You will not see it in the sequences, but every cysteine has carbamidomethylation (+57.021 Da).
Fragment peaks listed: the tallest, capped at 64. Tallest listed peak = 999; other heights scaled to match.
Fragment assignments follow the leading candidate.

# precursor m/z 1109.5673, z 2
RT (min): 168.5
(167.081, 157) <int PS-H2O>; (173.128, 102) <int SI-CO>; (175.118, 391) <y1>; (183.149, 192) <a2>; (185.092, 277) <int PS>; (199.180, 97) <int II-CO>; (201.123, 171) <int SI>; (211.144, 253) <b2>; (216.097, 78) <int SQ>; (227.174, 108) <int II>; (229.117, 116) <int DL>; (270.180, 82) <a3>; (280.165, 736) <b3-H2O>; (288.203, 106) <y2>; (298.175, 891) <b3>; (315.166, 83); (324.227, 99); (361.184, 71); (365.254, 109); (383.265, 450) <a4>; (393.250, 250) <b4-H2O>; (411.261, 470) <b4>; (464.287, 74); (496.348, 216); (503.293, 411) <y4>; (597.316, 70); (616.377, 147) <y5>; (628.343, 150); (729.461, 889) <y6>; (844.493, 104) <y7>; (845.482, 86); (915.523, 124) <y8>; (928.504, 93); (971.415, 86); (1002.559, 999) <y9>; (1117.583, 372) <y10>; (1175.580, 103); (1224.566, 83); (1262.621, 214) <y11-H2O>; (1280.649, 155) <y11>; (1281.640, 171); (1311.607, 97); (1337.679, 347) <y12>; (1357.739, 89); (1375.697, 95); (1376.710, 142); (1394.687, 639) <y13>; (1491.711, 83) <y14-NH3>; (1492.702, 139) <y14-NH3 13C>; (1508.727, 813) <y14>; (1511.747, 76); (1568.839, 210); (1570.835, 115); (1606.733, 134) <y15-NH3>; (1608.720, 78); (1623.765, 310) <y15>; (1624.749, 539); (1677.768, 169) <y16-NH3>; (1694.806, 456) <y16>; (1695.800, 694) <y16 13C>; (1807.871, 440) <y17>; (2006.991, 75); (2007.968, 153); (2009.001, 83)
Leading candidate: LPSIIADNGGYDSADLISQLR, high, 99%
Theoretical neutral mass: 2217.1277 Da
Share of listed intensity explained: 79%
Backbone bonds with an ion: 18 of 20
From protein: T-complex protein 1 subunit beta (G4VQK1)
Residues: 398-418

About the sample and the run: The biological source of the sample is Schistosoma mansoni. The sample: material: male head; time: adult, 45 days after mouse infection; sex: male. Peptides were produced with trypsin as the protease.